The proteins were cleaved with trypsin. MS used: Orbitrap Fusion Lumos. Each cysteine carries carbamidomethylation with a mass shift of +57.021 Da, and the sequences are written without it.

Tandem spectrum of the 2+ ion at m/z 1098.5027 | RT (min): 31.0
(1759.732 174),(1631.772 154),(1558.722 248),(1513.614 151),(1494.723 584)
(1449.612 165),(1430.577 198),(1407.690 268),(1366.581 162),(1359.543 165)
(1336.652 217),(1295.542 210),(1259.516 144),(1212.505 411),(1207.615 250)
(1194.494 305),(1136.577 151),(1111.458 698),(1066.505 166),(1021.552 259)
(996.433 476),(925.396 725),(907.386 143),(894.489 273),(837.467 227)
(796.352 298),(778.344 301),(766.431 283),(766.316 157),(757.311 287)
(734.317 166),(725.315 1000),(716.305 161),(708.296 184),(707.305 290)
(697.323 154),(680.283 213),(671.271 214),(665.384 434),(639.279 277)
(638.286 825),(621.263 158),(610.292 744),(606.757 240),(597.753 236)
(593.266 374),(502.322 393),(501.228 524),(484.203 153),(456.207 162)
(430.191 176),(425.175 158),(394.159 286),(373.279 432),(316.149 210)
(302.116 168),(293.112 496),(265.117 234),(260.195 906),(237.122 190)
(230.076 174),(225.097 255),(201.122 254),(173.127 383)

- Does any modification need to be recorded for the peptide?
  Yes: oxidation on M13.

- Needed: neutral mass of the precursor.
  2194.991 Da. Working: subtract the proton mass 1.00728 from the m/z, then multiply by 2.

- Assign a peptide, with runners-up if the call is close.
  1) SLDNAHSAEADTM[Oxidation]ATYEILK, 99%

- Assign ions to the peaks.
  a2 173.127 | b2 201.122 | internal HS 225.097 | internal DN 230.076 | internal TY-28 237.122 | y2 260.195 | internal TY 265.117 | internal YE 293.112 | b3 316.149 | y3 373.279 | internal TYE 394.159 | internal HSAE 425.175 | b4 430.191 | b5-17 484.203 | b5 501.228 | y4 502.322 | b12-18^2+ 597.753 | b12^2+ 606.757 | a6 610.292 | b6-17 621.263 | b6 638.286 | y5 665.384 | b13-18^2+ 671.271 | a7 697.323 | b7-18 707.305 | b7-17 708.296 | b7 725.315 | b15-18^2+ 757.311 | b15^2+ 766.316 | y6 766.431 | b8-18 778.344 | b8 796.352 | y7 837.467 | b9-18 907.386 | b9 925.396 | b10 996.433 | y9-64 1021.552 | precursor-64^2+ 1066.505 | b11 1111.458 | y10-64 1136.577 | b12-18 1194.494 | y11-64 1207.615 | b12 1212.505 | b13-64 1295.542 | y12-64 1336.652 | b13 1359.543 | b14-64 1366.581 | y13-64 1407.690 | b14 1430.577 | y14-64 1494.723 | b15-18 1513.614 | y14 1558.722 | y15-64 1631.772 | b17-64 1759.732

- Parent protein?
  Exonuclease, RNase T and DNA polymerase III (Fjoh_4987, A5F9Y6), residues 147 to 166.

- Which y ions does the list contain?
  y2, y3, y4, y5, y6, y7 and y14.

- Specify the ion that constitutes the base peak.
  m/z 725.315 represents b7, namely the first 7 residues (SLDNAHS), charge 1+.